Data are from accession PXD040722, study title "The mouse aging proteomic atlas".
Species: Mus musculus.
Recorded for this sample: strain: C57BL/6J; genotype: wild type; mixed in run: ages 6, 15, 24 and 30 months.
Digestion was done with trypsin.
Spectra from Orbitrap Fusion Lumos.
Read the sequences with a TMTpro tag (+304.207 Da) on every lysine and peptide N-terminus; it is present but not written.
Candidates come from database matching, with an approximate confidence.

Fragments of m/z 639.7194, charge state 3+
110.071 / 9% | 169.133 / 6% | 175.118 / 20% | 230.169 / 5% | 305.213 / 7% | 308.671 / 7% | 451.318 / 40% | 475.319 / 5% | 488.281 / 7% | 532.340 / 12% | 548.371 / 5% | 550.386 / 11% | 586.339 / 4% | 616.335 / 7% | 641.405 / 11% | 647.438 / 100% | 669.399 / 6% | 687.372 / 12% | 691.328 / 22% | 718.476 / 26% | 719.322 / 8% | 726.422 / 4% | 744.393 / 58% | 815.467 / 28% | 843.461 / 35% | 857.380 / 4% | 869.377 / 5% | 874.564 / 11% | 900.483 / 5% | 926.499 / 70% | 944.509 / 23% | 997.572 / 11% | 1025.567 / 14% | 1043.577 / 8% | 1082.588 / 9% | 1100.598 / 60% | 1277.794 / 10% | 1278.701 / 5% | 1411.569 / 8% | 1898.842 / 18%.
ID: SHSAGVTVGVAPVK
How sure: 0.99
Other candidates: nothing close
PTMs: only the fixed ones
Calculated mass: 1916.1340 Da
Bonds covered: 11 of 13
From protein: Complement component C8 alpha chain (C8a, Q8K182)
Protein positions: 245-258
Species: Mus musculus
Observed mass: 1916.136 Da
Peak labels: 110.07 is imm H | 305.21 is intact tag | 308.67 is b3^2+ | 451.32 is y1 | 550.39 is y2 | 616.34 is b3 | 647.44 is y3 | 687.37 is b4 | 718.48 is y4 | 744.39 is b5 | 815.47 is a6 | 843.46 is b6 | 874.56 is y6 | 926.50 is b7-H2O | 944.51 is b7 | 1025.57 is b8-H2O | 1043.58 is b8 | 1082.59 is b9-H2O | 1100.60 is b9